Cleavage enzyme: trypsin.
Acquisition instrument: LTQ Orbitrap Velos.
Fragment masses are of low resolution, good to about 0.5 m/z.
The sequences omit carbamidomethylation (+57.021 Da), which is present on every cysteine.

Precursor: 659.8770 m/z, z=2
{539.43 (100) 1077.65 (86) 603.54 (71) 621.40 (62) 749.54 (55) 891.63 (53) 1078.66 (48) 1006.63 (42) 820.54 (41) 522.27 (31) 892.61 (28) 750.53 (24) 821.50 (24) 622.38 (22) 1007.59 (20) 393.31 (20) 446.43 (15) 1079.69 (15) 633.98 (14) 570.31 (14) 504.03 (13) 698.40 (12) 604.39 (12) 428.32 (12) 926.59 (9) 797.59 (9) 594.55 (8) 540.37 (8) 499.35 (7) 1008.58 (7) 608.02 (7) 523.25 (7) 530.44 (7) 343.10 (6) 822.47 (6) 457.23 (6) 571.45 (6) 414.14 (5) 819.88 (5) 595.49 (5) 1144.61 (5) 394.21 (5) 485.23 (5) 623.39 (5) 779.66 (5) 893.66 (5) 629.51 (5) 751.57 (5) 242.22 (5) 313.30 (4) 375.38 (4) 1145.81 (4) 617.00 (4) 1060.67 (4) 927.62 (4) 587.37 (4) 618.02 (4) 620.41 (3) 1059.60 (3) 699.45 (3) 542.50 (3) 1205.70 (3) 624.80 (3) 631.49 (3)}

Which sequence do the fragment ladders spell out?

The precursor at m/z 659.8770, charge 2+, has a neutral mass of 1317.739 Da.

The y ions, taken from the C-terminus, build up from water plus a proton (19.018):
y 393.31: +374.29 = an open gap
y 522.27: +128.96 = E
y 621.40: +99.13 = V
y 749.54: +128.14 = K/Q
y 820.54: +71.00 = A
y 891.63: +71.09 = A
y 1006.63: +115.00 = D
y 1077.65: +71.02 = A
y 1205.70: +128.05 = K/Q
Spacing between the final y ion and MH+: 113.05 = L/I

Start at 1.007 (a proton) and follow the b series from the N-terminus:
b2 242.22: +241.21 = possibly K/Q + L/I (order not shown)
b3 313.30: +71.08 = A
b4 428.32: +115.02 = D
b5 499.35: +71.03 = A
b6 570.31: +70.96 = A
b7 698.40: +128.09 = K/Q
b8 797.59: +99.19 = V
b9 926.59: +129.00 = E
b11 1144.61: +218.02 = possibly A + F, or A + M(+15.99), or M + S (order not shown)
How far from the last b ion to MH+ minus water? 156.13 = R

So far the sequence reads L(K/Q)ADAA(K/Q)VE<gap 218.02>R, with masses in place of the unread parts. I and L are not distinguished.

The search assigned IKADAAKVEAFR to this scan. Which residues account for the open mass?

218.02: AF, 218.106 by calculation
Whole peptide: calculated 1317.740 Da, measured 1317.739.

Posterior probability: 0.99
Peak labels: b(2) = 242.22; b(3) = 313.30; y(3) = 393.31; y(3) iso1 = 394.21; b(4) = 428.32; y(8)++ = 446.43; b(5) = 499.35; y(9)++ = 504.03; y(4) = 522.27; y(4) iso1 = 523.25; y(10)++ = 539.43; a(6) = 542.50; b(6) = 570.31; b(6) iso1 = 571.45; y(11)++ = 603.54; y(5) = 621.40; y(5) iso1 = 622.38; b(7) = 698.40; b(7) iso1 = 699.45; y(6) = 749.54; y(6) iso1 = 750.53; b(8)-H2O = 779.66; b(8) = 797.59; y(7) = 820.54; y(7) iso1 = 821.50; y(8) = 891.63; y(8) iso1 = 892.61; b(9) = 926.59; b(9) iso1 = 927.62; y(9) = 1006.63; y(9) iso1 = 1007.59; y(10)-H2O = 1059.60; y(10)-NH3 = 1060.67; y(10) = 1077.65; y(10) iso1 = 1078.66; b(11) = 1144.61; b(11) iso1 = 1145.81; y(11) = 1205.70